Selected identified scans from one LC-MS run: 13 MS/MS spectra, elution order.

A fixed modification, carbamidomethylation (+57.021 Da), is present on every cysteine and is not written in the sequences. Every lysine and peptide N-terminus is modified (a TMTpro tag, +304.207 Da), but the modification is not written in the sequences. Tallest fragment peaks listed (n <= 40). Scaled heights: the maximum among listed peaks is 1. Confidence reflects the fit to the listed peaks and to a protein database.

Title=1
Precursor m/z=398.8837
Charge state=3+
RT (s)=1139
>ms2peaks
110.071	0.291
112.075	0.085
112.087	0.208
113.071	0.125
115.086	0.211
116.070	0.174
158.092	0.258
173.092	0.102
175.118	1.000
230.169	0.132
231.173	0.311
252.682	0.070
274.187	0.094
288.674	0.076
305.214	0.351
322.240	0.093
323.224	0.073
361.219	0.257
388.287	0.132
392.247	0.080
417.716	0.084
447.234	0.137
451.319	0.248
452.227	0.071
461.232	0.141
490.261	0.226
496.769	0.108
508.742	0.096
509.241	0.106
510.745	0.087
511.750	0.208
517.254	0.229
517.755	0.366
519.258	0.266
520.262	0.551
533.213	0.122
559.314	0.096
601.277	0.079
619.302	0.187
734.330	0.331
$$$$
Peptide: RDEESVR
Confidence: 0.99
Error: -2.7 ppm
Explained intensity: 43%
Identified fragments: 112.087 immonium R-NH3, 158.092 y1-NH3, 175.118 y1, 274.187 y2, 288.674 b2²⁺, 305.214 cleaved tag, 361.219 y3, 417.716 b4²⁺, 452.227 b5-H2O²⁺, 461.232 b5²⁺, 490.261 y4, 559.314 b2-NH3, 619.302 y5, 734.330 y6

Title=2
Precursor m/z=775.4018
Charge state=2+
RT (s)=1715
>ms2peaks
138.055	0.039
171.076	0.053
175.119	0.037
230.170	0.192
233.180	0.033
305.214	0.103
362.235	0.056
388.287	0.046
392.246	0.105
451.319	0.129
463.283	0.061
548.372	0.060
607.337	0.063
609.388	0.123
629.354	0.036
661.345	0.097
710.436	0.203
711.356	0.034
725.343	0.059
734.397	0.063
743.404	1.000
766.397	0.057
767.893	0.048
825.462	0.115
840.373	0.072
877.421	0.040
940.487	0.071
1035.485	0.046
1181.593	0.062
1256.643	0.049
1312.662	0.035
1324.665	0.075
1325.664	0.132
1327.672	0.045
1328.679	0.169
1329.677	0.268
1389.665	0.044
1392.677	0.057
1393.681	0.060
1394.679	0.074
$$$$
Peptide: SAM[Oxidation]DDTGTK
Confidence: 0.99
Error: -3.9 ppm
Explained intensity: 56%
Identified fragments: 305.214 cleaved tag, 392.246 b1, 451.319 y1, 463.283 b2, 609.388 y3, 661.345 b4-CH4SO, 710.436 y4, 725.343 b4, 743.404 precursor-CH4SO²⁺, 766.397 precursor-H2O²⁺, 825.462 y5, 840.373 b5, 877.421 b6-CH4SO, 940.487 y6, 1035.485 b8-CH4SO

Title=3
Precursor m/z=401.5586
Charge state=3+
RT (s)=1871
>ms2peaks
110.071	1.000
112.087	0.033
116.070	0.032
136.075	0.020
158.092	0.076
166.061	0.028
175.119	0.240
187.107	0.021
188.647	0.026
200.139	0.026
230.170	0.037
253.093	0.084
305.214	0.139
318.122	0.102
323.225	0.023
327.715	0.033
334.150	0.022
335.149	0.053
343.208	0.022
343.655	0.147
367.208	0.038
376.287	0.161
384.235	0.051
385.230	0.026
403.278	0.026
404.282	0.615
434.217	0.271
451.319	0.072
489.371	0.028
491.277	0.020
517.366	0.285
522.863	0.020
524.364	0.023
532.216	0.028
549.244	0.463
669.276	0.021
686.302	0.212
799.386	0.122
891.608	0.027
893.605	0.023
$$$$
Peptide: VIHDVCR
Confidence: 0.99
Error: -1.9 ppm
Explained intensity: 88%
Identified fragments: 110.071 immonium H, 112.087 immonium R-NH3, 158.092 y1-NH3, 175.119 y1, 253.093 int(HD), 305.214 cleaved tag, 318.122 y2-NH3, 327.715 b3²⁺, 335.149 y2, 343.655 y5²⁺, 376.287 a1, 385.230 b4²⁺, 404.282 b1, 434.217 y3, 489.371 a2, 517.366 b2, 532.216 y4-NH3, 549.244 y4, 669.276 y5-NH3, 686.302 y5, 799.386 y6

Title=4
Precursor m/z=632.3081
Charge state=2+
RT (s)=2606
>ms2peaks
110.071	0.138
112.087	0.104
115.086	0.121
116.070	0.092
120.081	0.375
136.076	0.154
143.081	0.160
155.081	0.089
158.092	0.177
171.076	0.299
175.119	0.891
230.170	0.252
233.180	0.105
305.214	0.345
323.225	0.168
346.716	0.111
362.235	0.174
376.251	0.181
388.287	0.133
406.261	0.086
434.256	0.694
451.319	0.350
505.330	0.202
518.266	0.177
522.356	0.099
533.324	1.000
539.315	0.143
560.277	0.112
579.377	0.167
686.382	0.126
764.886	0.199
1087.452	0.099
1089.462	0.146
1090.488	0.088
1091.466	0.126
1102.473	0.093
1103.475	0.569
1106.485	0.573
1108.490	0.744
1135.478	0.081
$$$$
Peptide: AYFCQDR
Confidence: 0.85
Error: -1.7 ppm
Explained intensity: 25%
Identified fragments: 112.087 immonium R-NH3, 120.081 immonium F, 136.076 immonium Y, 158.092 y1-NH3, 175.119 y1, 305.214 cleaved tag, 376.251 b1, 539.315 b2, 686.382 b3

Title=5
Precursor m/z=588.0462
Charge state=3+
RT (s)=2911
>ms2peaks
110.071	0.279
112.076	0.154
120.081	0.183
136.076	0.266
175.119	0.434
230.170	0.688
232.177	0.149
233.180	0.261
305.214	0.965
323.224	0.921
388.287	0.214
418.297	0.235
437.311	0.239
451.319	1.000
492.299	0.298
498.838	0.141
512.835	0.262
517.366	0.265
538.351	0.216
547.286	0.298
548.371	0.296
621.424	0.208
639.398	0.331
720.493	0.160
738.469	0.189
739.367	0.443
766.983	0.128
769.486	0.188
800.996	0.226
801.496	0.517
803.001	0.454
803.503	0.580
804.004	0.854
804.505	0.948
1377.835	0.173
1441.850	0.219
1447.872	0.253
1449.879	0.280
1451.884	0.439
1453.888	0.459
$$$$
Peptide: KSSLVTSK
Confidence: 0.90
Error: -0.8 ppm
Explained intensity: 20%
Identified fragments: 305.214 cleaved tag, 451.319 y1, 512.835 b4²⁺, 538.351 y2, 639.398 y3, 738.469 y4

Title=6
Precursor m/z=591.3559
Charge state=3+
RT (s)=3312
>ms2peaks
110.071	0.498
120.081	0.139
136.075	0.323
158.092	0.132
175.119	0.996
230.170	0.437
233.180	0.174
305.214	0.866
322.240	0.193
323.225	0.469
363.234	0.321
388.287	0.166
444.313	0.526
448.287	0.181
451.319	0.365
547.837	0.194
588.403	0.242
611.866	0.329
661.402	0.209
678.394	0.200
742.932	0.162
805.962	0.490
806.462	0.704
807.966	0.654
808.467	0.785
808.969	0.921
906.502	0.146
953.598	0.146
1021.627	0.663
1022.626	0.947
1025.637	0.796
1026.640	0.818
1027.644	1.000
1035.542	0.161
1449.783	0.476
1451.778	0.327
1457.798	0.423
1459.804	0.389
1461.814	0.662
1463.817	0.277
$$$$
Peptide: KEVEQVYLR
Confidence: 0.99
Error: -1.7 ppm
Explained intensity: 21%
Identified fragments: 136.075 immonium Y, 158.092 y1-NH3, 175.119 y1, 305.214 cleaved tag, 547.837 b4²⁺, 611.866 b5²⁺, 661.402 b6²⁺, 678.394 y5, 742.932 b7²⁺, 906.502 y7, 1035.542 y8

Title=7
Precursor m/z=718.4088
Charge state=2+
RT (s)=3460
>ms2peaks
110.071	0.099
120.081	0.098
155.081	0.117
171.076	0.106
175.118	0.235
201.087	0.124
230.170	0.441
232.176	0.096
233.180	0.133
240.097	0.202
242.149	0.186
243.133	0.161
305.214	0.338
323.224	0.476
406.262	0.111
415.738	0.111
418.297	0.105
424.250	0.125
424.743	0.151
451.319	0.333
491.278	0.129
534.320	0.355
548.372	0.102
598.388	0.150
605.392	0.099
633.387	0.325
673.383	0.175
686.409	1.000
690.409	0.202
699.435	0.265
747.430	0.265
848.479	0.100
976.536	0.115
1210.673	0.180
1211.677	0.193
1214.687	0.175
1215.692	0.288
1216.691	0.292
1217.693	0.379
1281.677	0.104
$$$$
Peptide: GEM[Oxidation]VTFK
Confidence: 0.90
Error: -0.5 ppm
Explained intensity: 29%
Identified fragments: 120.081 immonium F, 305.214 cleaved tag, 451.319 y1, 491.278 b2, 598.388 y2, 673.383 b4-CH4SO, 686.409 precursor-CH4SO²⁺, 699.435 y3

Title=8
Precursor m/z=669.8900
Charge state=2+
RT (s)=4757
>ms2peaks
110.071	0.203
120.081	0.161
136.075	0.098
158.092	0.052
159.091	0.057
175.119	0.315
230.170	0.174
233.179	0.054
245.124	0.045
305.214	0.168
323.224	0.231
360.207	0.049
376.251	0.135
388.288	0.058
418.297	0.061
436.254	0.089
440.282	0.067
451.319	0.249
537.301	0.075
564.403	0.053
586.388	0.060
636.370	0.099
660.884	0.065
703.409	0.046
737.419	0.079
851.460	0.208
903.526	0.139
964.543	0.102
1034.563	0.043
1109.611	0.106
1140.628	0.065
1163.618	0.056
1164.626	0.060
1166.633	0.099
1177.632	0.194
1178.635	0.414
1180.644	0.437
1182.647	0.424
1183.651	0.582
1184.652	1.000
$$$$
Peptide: MTVTNLLSR
Confidence: 0.99
Error: -0.5 ppm
Explained intensity: 22%
Identified fragments: 158.092 y1-NH3, 175.119 y1, 245.124 y2-NH3, 305.214 cleaved tag, 436.254 b1, 537.301 b2, 636.370 b3, 660.884 precursor-H2O²⁺, 703.409 y6, 737.419 b4, 851.460 b5, 903.526 y8, 964.543 b6

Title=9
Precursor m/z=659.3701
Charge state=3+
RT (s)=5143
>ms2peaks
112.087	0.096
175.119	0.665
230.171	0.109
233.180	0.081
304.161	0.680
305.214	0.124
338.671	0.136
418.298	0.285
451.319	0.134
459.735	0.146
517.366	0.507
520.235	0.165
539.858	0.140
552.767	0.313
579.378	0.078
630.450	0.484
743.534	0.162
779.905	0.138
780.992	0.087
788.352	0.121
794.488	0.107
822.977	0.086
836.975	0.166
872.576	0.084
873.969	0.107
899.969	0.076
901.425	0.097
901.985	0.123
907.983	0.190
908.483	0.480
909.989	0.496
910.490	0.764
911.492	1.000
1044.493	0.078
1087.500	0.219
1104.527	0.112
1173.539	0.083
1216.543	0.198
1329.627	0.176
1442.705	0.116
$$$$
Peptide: LVILEGELERSEER
Confidence: 0.99
Error: -1.3 ppm
Explained intensity: 54%
Identified fragments: 112.087 immonium R-NH3, 175.119 y1, 304.161 y2, 305.214 cleaved tag, 338.671 y5²⁺, 418.298 b1, 459.735 y7²⁺, 517.366 b2, 520.235 y4, 552.767 y9²⁺, 630.450 b3, 743.534 b4, 779.905 y13²⁺, 788.352 y6-NH3, 836.975 b12²⁺, 872.576 b5, 1087.500 y9-NH3, 1104.527 y9, 1216.543 y10-NH3, 1329.627 y11-NH3, 1442.705 y12-NH3

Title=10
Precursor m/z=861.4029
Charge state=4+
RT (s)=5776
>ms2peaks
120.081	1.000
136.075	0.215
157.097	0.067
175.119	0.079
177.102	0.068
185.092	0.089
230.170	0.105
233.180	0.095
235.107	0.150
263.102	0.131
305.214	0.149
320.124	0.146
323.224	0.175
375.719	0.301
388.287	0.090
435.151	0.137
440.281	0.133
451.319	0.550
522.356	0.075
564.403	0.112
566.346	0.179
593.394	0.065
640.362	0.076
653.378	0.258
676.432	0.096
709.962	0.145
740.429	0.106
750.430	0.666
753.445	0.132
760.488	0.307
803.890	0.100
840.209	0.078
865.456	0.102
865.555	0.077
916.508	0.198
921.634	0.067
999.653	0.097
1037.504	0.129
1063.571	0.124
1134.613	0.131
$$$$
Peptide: LTYAYFAGGDAGDAFDGFDFGDDPSDK
Confidence: 0.90
Error: +0.4 ppm
Explained intensity: 69%
Identified fragments: 120.081 immonium F, 136.075 immonium Y, 157.097 int(PS-CO), 185.092 int(PS), 235.107 int(YA), 263.102 int(FD), 305.214 cleaved tag, 320.124 int(FDG), 375.719 y4²⁺, 435.151 int(DGFD), 451.319 y1, 566.346 y2, 653.378 y3, 750.430 y4, 753.445 b4, 865.456 y5, 916.508 b5, 1037.504 y7, 1063.571 b6, 1134.613 b7

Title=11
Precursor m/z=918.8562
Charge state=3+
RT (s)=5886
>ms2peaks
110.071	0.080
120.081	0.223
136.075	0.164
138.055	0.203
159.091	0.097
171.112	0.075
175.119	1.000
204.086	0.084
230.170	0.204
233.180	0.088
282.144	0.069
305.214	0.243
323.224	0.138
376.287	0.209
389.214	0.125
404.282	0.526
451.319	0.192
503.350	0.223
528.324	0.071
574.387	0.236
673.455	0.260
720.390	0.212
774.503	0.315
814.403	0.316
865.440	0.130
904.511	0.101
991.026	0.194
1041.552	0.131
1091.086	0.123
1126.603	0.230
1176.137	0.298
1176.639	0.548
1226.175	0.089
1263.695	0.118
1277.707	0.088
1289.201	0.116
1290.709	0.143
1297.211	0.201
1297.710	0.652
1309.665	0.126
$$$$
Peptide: VVAVTPTTLELGWLRPQAEVDR
Confidence: 0.90
Error: +2.4 ppm
Explained intensity: 65%
Identified fragments: 159.091 immonium W, 171.112 int(VA), 175.119 y1, 305.214 cleaved tag, 376.287 a1, 389.214 y3, 404.282 b1, 503.350 b2, 574.387 b3, 673.455 b4, 720.390 y12²⁺, 774.503 b5, 814.403 y7, 991.026 y17²⁺, 1041.552 y18²⁺, 1091.086 y19²⁺, 1126.603 y20²⁺, 1176.137 y21²⁺, 1176.639 y21²⁺ 13C, 1290.709 b21²⁺, 1309.665 y11-NH3

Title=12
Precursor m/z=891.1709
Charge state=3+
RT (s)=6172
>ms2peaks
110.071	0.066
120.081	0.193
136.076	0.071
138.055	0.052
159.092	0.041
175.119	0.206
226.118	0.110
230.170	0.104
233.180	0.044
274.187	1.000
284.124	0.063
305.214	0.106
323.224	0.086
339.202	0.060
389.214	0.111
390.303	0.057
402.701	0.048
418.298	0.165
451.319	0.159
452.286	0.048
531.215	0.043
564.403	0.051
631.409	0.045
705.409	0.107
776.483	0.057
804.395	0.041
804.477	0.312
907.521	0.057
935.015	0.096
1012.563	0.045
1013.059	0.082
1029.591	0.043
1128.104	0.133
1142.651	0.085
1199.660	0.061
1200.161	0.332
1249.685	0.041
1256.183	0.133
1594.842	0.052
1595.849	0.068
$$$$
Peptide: ITEGVPQLLIVLTADRSGDDVR
Confidence: 0.90
Error: +1.2 ppm
Explained intensity: 57%
Identified fragments: 175.119 y1, 226.118 int(PQ), 274.187 y2, 305.214 cleaved tag, 339.202 int(PQL), 389.214 y3, 390.303 a1, 402.701 y7²⁺, 418.298 b1, 452.286 int(PQLL), 705.409 b4, 776.483 a5, 804.395 y7, 804.477 b5, 1012.563 y19²⁺, 1013.059 y19²⁺ 13C, 1029.591 b7, 1199.660 b20²⁺

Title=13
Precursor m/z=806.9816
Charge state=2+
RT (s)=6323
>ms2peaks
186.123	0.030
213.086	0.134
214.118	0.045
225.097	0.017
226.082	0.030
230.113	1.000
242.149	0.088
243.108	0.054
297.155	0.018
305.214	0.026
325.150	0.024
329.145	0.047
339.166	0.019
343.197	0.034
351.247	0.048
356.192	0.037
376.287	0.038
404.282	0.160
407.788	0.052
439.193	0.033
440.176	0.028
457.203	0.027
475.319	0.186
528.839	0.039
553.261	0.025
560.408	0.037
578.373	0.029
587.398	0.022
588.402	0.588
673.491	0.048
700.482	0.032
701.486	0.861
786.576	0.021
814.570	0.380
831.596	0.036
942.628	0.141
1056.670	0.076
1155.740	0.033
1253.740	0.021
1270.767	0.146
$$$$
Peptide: VALILQNVDLPN
Confidence: 0.99
Error: -2.1 ppm
Explained intensity: 90%
Identified fragments: 186.123 int(NV-CO), 213.086 y2-NH3, 214.118 int(NV), 230.113 y2, 242.149 int(LQ), 243.108 int(QN), 305.214 cleaved tag, 329.145 int(NVD), 343.197 y3, 356.192 int(LQN), 376.287 a1, 404.282 b1, 457.203 int(QNVD), 475.319 b2, 560.408 a3, 588.402 b3, 673.491 a4, 701.486 b4, 786.576 a5, 814.570 b5, 942.628 b6, 1056.670 b7, 1155.740 b8, 1253.740 b9-NH3, 1270.767 b9

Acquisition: The biological source of the sample is Homo sapiens. Digest: trypsin. Fragmentation was carried out by HCD, with Orbitrap Exploris 480 as the instrument.